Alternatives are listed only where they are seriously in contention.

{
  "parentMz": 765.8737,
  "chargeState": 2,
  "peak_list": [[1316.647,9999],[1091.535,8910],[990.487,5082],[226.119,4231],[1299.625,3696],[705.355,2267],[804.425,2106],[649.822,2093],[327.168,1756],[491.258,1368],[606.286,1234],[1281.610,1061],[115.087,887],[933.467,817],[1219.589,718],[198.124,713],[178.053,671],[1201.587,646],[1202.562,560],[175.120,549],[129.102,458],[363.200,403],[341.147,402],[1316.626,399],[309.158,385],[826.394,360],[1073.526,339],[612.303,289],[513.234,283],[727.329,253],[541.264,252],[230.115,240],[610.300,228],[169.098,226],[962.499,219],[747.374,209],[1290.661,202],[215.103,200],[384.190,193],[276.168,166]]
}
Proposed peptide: VDPQTGEVVDQSTR (0.99)
Calculated monoisotopic mass: 1529.7322 Da
Error: +0.4 ppm
Explained intensity: 92%
Cleavages seen: 12 of 13
Ions assigned: 175.120 y1, 198.124 int. PQ-CO, 215.103 b2, 226.119 int. PQ, 230.115 int. QT, 276.168 y2, 309.158 int. PQT-H2O, 327.168 int. PQT, 341.147 int. DPQ, 363.200 y3, 384.190 int. PQTG, 491.258 y4, 513.234 int. PQTGE, 541.264 b5, 606.286 y5, 610.300 y11^2, 612.303 int. PQTGEV, 649.822 y12-H2O^2, 705.355 y6, 727.329 b7, 804.425 y7, 826.394 b8, 933.467 y8, 990.487 y9, 1073.526 y10-H2O, 1091.535 y10, 1201.587 y11-H2O, 1202.562 y11-NH3, 1219.589 y11, 1299.625 y12-NH3, 1316.647 y12

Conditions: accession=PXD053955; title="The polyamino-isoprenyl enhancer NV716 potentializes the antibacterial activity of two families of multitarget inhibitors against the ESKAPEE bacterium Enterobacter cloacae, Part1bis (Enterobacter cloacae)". The sample analysed here came from Enterobacter cloacae. Sample details: strain: ATCC 23355; material: cell lysate; extract: streptavidin enrichment of click-labelled proteins. For digestion, trypsin was used. MS instrument: Q Exactive Plus. Fragment peaks have been charge-reduced to 1+ wherever their charge could be determined.